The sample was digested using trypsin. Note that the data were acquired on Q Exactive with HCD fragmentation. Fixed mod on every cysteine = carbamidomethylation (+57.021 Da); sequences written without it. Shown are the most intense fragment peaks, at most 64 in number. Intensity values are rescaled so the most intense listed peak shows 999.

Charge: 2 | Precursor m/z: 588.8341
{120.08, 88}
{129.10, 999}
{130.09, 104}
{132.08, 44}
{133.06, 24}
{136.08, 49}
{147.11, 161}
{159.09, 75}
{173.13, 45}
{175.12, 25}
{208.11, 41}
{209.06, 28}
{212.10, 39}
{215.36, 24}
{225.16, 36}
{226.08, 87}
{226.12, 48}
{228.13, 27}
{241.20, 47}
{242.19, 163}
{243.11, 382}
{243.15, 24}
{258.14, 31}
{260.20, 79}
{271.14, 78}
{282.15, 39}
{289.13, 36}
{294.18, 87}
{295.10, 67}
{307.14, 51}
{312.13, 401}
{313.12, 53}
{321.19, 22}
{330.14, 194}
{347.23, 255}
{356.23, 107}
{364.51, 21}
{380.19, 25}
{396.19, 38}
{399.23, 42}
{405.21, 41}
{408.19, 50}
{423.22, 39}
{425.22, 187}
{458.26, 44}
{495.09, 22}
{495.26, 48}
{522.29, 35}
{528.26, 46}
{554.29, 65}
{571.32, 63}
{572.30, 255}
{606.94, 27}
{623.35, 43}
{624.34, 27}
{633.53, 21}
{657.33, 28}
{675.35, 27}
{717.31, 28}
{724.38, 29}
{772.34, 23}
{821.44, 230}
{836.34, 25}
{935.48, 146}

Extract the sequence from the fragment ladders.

Precursor at m/z 588.8341 and 2+, hence neutral mass 1175.654 Da.

y series, read from the C-terminus, starting from water plus a proton (19.018):
y1 147.11: +128.09 = K
y2 294.18: +147.07 = F
y3 423.22: +129.04 = E
y4 522.29: +99.07 = V
y5 623.35: +101.06 = T
y6 724.38: +101.03 = T
y7 821.44: +97.06 = P
y8 935.48: +114.04 = N
The last y ion falls 241.18 short of MH+, which corresponds to a gap, perhaps K + L/I

b series, reading in from the N-terminus, initial value a proton (1.007):
b2 242.19: +241.18 = a gap, perhaps K + L/I
b3 356.23: +114.04 = N

These steps get as far as {241.18}NPTTVEFK, leaving the gaps open.

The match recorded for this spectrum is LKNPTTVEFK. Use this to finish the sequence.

The gap of 241.18 is LK, calculated 241.179.
The peptide's calculated mass is 1175.655 Da.

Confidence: 99%
Identified fragments:
- imm. F, 120.08
- y1-H2O, 129.10
- y1-NH3, 130.09
- y1, 147.11
- b2-NH3, 225.16
- b2, 242.19
- y2, 294.18
- b3, 356.23
- PTTV internal, 399.23
- y3-H2O, 405.21
- y3, 423.22
- y4, 522.29
- PTTVE internal, 528.26
- y5, 623.35
- y6, 724.38
- y7, 821.44
- y8, 935.48